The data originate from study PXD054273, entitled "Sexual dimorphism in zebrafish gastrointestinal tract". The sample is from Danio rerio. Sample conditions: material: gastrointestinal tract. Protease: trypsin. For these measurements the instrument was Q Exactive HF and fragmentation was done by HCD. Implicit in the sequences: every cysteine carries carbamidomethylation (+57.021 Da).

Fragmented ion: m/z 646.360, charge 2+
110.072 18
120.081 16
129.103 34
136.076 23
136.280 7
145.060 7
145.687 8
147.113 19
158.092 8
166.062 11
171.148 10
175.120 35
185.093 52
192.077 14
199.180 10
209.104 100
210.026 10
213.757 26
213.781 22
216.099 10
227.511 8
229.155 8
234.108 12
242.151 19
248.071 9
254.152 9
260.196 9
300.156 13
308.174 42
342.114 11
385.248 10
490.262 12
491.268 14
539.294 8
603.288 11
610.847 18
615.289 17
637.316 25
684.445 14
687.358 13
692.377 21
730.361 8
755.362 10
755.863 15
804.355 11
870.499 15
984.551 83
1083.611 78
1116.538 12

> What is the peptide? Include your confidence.
AHVNGETVVRPL, very high, 99%

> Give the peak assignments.
immonium H (110.07) | b2 (209.10) | y2 (229.16) | b3 (308.17) | y11^2 (610.85) | y6 (684.45) | y8 (870.50) | y9 (984.55) | y10 (1083.61)

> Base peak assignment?
Identity of m/z 209.104: b2 - the first 2 residues (AH), charge 1+.

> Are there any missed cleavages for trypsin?
Zero.

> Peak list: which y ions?
y2, y6, y8, y9, y10 and y11.

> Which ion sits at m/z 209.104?
The ion at m/z 209.104 is b2, corresponding to the first 2 residues (AH), charge 1+.